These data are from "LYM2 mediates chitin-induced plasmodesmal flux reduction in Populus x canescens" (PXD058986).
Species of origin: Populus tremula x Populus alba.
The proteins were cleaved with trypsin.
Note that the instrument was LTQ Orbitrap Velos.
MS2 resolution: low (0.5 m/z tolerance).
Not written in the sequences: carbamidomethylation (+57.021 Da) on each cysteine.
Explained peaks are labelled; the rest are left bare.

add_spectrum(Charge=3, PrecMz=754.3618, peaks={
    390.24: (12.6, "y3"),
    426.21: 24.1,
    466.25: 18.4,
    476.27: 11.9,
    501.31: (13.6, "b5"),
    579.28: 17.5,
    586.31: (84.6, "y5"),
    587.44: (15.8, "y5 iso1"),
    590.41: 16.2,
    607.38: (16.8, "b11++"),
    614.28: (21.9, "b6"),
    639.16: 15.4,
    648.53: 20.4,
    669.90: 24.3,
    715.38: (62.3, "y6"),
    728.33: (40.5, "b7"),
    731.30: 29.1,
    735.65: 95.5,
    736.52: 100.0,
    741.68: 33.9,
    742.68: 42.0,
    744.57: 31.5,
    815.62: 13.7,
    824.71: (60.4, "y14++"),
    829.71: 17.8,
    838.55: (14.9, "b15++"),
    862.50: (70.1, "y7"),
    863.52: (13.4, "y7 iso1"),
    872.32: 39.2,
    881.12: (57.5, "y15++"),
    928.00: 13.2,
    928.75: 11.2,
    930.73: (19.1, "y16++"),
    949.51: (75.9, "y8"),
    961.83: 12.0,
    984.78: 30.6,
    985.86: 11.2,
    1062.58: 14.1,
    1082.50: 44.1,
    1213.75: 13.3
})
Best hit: GTDQVLNSPWDVSFEPVNEK - 0.99
Calculated monoisotopic mass: 2260.0648 Da; Matched intensity: 45%; Backbone bonds with an ion: 10 of 19; Residues whose order the peaks leave open: G1-Q4, S8-D11, P16-V17, N18-K20